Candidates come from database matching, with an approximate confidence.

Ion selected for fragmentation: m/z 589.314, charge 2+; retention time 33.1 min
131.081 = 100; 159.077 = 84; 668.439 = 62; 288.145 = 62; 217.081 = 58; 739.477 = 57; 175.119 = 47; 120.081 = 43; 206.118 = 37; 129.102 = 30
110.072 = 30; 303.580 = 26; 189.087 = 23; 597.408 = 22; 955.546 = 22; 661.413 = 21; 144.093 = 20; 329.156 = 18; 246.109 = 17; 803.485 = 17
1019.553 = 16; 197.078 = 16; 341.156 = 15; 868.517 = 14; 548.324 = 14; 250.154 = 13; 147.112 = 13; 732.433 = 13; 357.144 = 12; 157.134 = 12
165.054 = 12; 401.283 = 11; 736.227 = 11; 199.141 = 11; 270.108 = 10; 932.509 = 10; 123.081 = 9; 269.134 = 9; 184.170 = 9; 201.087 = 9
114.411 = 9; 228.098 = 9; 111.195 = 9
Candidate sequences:
#1 SASEAAIM(+15.99)ILR | good
PTMs: oxidation on M8 | Formula: C49H88N14O17S | Calculated mass: 1176.6173 Da | Cleavages seen: 8 of 10 | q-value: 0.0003
Fragment matches:
* 131.081 = a2+
* 159.077 = b2+
* 175.119 = y1+
* 228.098 = b3-H2O+
* 246.109 = b3+
* 357.144 = b4-H2O+
* 401.283 = y3+
* 548.324 = y4+
* 597.408 = y5-CH4SO+
* 661.413 = y5+
* 732.433 = y6+
* 803.485 = y7+
* 932.509 = y8+
* 1019.553 = y9+

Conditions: Species: Pyrococcus furiosus. The sample: strain: HisOnly; material: His-tag affinity eluate from cell lysate; genotype: plasmid expressing 6xHis-tag only; treatment: pulldown bait: His-tag only (control); time: 12 hours growth; medium: half-strength SME with yeast extract, peptone, pyruvate; setting: 95 °C, anaerobic. enzyme=trypsin. Analysis was carried out on Q Exactive HF.